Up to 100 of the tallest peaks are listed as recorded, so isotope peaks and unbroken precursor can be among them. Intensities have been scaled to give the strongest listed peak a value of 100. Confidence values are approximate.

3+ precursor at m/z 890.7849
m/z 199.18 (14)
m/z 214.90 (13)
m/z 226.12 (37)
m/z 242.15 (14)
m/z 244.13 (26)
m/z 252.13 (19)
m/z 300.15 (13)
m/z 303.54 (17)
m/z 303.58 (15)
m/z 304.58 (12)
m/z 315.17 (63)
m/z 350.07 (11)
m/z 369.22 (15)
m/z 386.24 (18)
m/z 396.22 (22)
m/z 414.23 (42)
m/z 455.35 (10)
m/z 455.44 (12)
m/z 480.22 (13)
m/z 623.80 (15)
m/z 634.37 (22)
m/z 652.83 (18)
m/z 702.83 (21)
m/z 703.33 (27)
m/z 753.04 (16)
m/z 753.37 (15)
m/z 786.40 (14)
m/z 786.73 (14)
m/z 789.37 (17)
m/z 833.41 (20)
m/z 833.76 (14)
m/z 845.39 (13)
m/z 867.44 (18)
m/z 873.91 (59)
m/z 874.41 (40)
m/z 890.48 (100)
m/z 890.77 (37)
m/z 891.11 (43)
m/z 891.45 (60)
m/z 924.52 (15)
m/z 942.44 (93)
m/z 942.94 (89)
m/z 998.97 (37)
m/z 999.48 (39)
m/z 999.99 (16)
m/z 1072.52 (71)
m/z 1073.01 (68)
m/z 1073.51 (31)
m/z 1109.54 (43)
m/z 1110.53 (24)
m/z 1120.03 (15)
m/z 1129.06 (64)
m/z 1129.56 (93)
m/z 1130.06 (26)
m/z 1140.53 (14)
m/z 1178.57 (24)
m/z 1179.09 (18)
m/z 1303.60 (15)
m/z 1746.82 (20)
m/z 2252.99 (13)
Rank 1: ATAAVIFLHGLGDTGHGW(+31.99)AEAFAGIR
Est. probability: 0.85
Matched intensity: 61% | Backbone bonds with an ion: 13 of 25 | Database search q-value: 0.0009 | Protein match: Acyl-protein thioesterase 1 (LYPLA1, Q3MHR0) | Position in protein: 20-45 | Organism: Bos taurus | Measured neutral mass: 2669.333 Da | Order not fixed by the main ion series: A1-A3, L11-D13, G17-E20, A21-R26
Assigned peaks: 226.12 = b3-H2O, 242.15 = int(AAV), 244.13 = b3, 315.17 = b4, 386.24 = a5, 396.22 = b5-H2O, 414.23 = b5, 623.80 = y11++, 634.37 = y6, 702.83 = y13++, 703.33 = y13++ iso1, 845.39 = y16++, 873.91 = y17++, 874.41 = y17++ iso1, 924.52 = b9, 942.44 = y18++, 942.94 = y18++ iso1, 998.97 = y19++, 999.48 = y19++ iso1, 999.99 = y19++ iso2, 1072.52 = y20++, 1109.54 = y10, 1120.03 = y21-H2O++, 1129.06 = y21++, 1129.56 = y21++ iso1, 1130.06 = y21++ iso2, 1178.57 = y22++, 1179.09 = y22++ iso1, 1303.60 = y12, 1746.82 = y17

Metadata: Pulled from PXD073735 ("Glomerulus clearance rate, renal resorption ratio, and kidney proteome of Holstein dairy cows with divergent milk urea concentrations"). Material from Bos taurus was analysed. Sample details: strain: German Holstein; material: kidney cortex and medulla; medium: total mixed ration, 15% crude protein. Proteins were proteolysed with trypsin. Source instrument: Q Exactive HF.